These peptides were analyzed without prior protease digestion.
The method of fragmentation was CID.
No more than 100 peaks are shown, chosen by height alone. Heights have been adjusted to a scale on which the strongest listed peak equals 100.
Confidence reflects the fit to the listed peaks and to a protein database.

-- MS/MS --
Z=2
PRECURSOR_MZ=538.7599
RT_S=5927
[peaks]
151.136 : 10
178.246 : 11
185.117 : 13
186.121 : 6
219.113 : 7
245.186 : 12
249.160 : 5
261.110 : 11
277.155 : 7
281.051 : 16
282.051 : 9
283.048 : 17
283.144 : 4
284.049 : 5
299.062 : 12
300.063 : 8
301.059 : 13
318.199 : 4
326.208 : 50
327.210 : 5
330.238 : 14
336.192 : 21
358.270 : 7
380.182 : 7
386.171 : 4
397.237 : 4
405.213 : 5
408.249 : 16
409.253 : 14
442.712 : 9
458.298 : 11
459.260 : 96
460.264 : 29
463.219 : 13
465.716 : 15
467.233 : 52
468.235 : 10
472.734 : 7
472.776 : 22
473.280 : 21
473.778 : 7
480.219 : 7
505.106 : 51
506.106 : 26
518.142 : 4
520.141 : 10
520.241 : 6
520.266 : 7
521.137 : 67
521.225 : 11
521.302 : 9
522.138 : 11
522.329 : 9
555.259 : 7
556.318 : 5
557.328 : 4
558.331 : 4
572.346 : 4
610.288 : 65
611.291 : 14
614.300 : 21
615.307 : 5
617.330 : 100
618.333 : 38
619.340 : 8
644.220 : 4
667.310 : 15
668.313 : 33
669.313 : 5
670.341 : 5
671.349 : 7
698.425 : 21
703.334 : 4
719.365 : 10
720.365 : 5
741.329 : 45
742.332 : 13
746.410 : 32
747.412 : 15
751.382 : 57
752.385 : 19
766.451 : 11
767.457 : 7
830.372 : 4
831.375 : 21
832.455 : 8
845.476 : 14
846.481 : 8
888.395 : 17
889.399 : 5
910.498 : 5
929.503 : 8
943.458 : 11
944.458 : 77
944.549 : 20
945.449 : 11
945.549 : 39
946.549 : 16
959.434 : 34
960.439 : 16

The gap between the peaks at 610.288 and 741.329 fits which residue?
The gap amounts to 131.041; the matching residue is methionine (M) at residue mass 131.040.

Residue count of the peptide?
9 amino acid residues.

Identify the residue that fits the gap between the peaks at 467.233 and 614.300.
It works out to 147.067, which fits phenylalanine (F) (residue mass 147.068).

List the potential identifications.
ALDYFMFAV, 99%

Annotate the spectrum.
336.192 [y3] | 467.233 [y4] | 614.300 [y5] | 463.219 [b4] | 610.288 [b5] | 741.329 [b6] | 888.395 [b7] | 959.434 [b8] | 468.235 [y4 13C] | 611.291 [b5 13C] | 615.307 [y5 13C] | 742.332 [b6 13C] | 889.399 [b7 13C] | 960.439 [b8 13C]
Likely interfering peptide: AYGLDFYIL/2 at m/z 537.78, with 245.186 [y2] | 405.213 [b4] | 408.249 [y3] | 520.241 [b5] | 667.310 [b6] | 670.341 [y5] | 830.372 [b7] | 943.458 [b8]